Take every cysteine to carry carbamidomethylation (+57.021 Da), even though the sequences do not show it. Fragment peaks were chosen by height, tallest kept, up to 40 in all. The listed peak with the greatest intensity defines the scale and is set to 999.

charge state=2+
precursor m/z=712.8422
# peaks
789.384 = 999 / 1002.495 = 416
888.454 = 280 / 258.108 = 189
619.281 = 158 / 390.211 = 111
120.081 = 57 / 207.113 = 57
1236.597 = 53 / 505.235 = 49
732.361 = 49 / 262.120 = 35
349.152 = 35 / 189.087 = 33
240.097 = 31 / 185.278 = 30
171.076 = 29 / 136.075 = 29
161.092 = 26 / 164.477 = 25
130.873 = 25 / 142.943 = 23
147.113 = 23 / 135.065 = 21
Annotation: {"imm. F": 120.081, "a2+": 161.092, "b2-H2O+": 171.076, "b2+": 189.087, "b3-H2O+": 258.108, "internal FN": 262.120, "internal SFN": 349.152, "y3+": 390.211, "y4+": 505.235, "y5+": 619.281, "y6+": 732.361, "y7+": 789.384, "y8+": 888.454, "y9+": 1002.495, "y11+": 1236.597}
Leading candidate: STSFNVGLNDNTR
P(correct): 99%
Monoisotopic mass: 1423.6692 Da
Error: +0.5 ppm
Backbone bonds with an ion: 8 of 12
From protein: Microtubule-associated protein Jupiter (LOC113499617, A0A7E5W639)
Residues: 16-28
Cleavage: one end was not made by the enzyme
Stretches of unproven order: S1-T2, S3-F4, N11-R13

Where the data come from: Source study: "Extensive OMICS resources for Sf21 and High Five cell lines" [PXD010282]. The study's record names Spodoptera frugiperda and Trichoplusia ni. Experimental condition: strain: High Five; material: cells; extract: tryptic peptides, high pH reversed-phase prefractionated; method: MaxQuant Andromeda peak list, HCD FTMS. Protease: trypsin. Where isotope peaks gave a fragment's charge, it was converted to its singly charged m/z.